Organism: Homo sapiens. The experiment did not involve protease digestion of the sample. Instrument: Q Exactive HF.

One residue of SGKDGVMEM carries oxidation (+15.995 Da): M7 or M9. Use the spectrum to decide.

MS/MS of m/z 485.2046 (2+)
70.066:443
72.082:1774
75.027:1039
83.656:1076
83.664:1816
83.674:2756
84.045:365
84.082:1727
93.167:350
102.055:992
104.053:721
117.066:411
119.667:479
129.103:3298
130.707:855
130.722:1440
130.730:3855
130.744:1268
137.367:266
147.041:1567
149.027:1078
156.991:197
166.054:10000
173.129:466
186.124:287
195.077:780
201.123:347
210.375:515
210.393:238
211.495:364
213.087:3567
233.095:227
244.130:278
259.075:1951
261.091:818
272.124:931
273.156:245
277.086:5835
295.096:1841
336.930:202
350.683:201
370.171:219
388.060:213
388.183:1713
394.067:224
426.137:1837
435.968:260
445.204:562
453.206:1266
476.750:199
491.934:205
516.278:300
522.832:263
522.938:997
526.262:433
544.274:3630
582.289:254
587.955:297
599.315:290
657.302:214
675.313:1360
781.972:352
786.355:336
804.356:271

M9, not M7, is consistent with y1 at 166.054, y2 at 295.096 and b7 at 675.313. The peptide is SGKDGVMEM(+15.99); the site is M9.

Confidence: firm, 99%
Peak labels: immonium V at 72.082, immonium E-H2O at 84.045, immonium K-NH3 at 84.082, immonium E at 102.055, immonium M at 104.053, a2 at 117.066, y1 at 166.054, int. GK at 186.124, int. ME-CO at 233.095, int. KD at 244.130, int. ME at 261.091, int. DGV at 272.124, b3 at 273.156, y2-H2O at 277.086, y2 at 295.096, b4-H2O at 370.171, b4 at 388.183, y3 at 426.137, b5 at 445.204, p-CH4SO++ at 453.206, a6 at 516.278, b6-H2O at 526.262, b6 at 544.274, b7-H2O at 657.302, b7 at 675.313, b8 at 804.356